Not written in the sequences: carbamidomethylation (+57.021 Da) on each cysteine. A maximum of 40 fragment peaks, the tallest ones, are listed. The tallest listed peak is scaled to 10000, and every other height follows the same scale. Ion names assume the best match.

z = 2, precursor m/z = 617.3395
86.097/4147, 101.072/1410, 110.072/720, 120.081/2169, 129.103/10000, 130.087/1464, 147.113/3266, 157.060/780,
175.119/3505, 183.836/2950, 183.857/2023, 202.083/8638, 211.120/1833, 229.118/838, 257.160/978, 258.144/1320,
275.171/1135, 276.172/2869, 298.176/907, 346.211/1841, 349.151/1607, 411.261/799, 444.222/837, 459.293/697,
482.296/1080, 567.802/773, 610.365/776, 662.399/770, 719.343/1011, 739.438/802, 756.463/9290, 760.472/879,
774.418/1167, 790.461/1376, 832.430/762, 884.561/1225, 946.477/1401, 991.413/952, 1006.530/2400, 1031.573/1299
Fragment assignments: 147.113 = y1; 275.171 = y2; 346.211 = y3; 459.293 = y4; 756.463 = y7; 884.561 = y8; 202.083 = b2; 349.151 = b3; 774.418 = b7; 129.103 = y1-H2O; 130.087 = y1-NH3; 257.160 = y2-H2O; 258.144 = y2-NH3; 739.438 = y7-NH3; 276.172 = int. FK; 298.176 = int. PSL; 411.261 = int. PSLL; 482.296 = int. PSLLA; 86.097 = immonium L/I; 101.072 = immonium Q; 120.081 = immonium F
Potential peptides: {"SNFKPSLLAQK selected as M+1": "fairly confident"}
Molecular formula: C56H93N15O16 | Explained intensity: 69% | Backbone bonds with an ion: 7 of 10 | Protein: AP-2 complex subunit mu (AP2M1, Q96CW1) | Taxon: Homo sapiens | Measured neutral mass: 1232.664 Da (M+1 peak)

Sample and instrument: Organism of origin: Homo sapiens. Sample details: material: high-grade serous ovarian tumour tissue; clinical group: high-grade serous ovarian cancer. For digestion, trypsin was used. Fragmentation method: HCD.